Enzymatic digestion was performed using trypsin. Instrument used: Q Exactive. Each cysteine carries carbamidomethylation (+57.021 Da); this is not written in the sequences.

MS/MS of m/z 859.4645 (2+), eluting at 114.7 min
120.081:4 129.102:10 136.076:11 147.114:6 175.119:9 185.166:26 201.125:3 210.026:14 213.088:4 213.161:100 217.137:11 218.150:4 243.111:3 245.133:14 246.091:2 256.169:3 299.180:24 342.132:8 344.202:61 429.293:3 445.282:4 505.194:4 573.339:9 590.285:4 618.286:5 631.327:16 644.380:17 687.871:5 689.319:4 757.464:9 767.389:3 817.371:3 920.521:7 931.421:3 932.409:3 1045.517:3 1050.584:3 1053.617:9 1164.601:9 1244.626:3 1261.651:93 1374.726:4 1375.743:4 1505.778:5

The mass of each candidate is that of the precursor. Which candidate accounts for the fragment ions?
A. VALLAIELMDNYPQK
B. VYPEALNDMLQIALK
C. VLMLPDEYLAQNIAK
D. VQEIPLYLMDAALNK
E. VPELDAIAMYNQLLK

Candidate C: VLMLPDEYLAQNIAK.

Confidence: 99%
Fragment annotation: y1 147.114, y2 218.150, y4 445.282, y5 573.339, y6 644.380, y7 757.464, y8 920.521, y10 1164.601, y11 1261.651, y11++ 631.327, y12 1374.726, y12++ 687.871, y13 1505.778, b2 213.161, b3 344.202, y1-H2O 129.102, y2-NH3 201.125, y11-NH3 1244.626, a2 185.166, int PD 213.088, int LM-CO 217.137, int QN 243.111, int LM 245.133, int PDE 342.132, int PDEY 505.194, int PDEYL 618.286, int PDEYLA 689.319, Imm-Y 136.076